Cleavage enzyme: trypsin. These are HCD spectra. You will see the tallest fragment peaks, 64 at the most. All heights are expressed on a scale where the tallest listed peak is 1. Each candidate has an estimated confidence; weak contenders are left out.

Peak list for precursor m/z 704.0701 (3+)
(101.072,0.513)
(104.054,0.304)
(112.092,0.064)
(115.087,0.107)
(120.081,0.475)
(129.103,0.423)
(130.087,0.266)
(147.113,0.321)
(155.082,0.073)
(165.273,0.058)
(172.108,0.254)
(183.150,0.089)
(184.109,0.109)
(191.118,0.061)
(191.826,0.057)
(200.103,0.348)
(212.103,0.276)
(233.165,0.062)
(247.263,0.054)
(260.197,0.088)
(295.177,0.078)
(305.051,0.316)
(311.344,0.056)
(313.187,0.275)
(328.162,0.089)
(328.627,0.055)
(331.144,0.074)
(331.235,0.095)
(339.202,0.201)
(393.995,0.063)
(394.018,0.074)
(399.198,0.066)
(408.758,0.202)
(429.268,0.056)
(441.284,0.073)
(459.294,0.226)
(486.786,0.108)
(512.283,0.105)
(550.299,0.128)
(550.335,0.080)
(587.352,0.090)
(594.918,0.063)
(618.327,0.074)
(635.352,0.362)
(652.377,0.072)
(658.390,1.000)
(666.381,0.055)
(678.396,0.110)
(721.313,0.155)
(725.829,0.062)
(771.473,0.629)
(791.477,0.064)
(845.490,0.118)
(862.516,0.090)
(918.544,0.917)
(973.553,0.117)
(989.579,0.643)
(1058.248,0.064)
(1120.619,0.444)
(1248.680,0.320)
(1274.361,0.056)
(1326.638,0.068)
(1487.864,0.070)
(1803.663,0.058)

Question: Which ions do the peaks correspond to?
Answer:
- 101.072: a1
- 104.054: immonium M
- 120.081: immonium F
- 129.103: y1-H2O
- 130.087: y1-NH3
- 147.113: y1
- 172.108: a2
- 184.109: internal-PN-CO
- 200.103: b2
- 212.103: internal-PN
- 260.197: y2
- 295.177: b3-H2O
- 313.187: b3
- 328.162: internal-AQQ
- 331.144: internal-QMA
- 331.235: y3
- 339.202: internal-PLQ
- 399.198: internal-AQQA
- 441.284: b4
- 459.294: y4
- 486.786: b9-H2O^2
- 550.299: internal-PNPLQ
- 587.352: y5
- 635.352: b6-NH3
- 652.377: b6
- 658.390: y6
- 771.473: y7
- 845.490: b8-NH3
- 862.516: b8
- 918.544: y8
- 973.553: b9-NH3
- 989.579: y9
- 1120.619: y10
- 1248.680: y11

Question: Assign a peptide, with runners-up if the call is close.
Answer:
1) QAIKPNPLQMAFLAQQAIK [very high, 99%]

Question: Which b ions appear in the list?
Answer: b2, b3, b4, b6 and b8.

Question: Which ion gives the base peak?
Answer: The annotation at m/z 658.390 is y6, which stands for the last 6 residues (AQQAIK), charge 1+.

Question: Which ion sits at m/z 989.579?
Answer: Assignment for m/z 989.579: y9, i.e. the last 9 residues (AFLAQQAIK), charge 1+.